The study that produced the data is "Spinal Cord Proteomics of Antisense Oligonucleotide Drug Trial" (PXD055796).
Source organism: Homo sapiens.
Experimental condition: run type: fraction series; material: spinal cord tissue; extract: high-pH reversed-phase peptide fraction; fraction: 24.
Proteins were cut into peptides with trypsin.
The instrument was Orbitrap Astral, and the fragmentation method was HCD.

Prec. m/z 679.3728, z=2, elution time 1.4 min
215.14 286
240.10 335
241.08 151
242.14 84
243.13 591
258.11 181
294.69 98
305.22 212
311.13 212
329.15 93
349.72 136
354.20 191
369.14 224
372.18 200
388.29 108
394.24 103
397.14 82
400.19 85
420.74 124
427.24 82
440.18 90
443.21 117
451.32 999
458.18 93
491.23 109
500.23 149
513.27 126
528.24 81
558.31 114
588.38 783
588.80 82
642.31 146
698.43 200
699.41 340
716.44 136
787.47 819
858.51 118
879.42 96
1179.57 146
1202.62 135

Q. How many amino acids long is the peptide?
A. Its length is 9 residues.

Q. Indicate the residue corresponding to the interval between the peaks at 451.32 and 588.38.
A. The spacing comes out at 137.06. That corresponds to histidine (H), residue mass 137.06.

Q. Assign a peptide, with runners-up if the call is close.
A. LEEQAAQHK[TMTpro]
Posterior probability: 0.99

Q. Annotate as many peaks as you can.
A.
- 451.32: y1
- 588.38: y2
- 716.44: y3
- 787.47: y4
- 394.24: y4++
- 858.51: y5
- 558.31: y7++
- 243.13: b2
- 372.18: b3
- 500.23: b4
- 642.31: b6
- 698.43: y3-H2O
- 699.41: y3-NH3
- 215.14: a2
- 240.10: int EQ-H2O
- 258.11: int EQ
- 311.13: int EQA-H2O
- 329.15: int EQA
- 400.19: int EQAA
- 458.18: int EEQA

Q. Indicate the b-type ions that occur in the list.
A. b2, b3, b4 and b6.

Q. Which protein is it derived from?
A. Plectin (PLEC, Q15149), residues 2017 to 2025.

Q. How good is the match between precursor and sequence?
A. The calculated value is m/z 679.3734, and the resulting error is -0.9 ppm.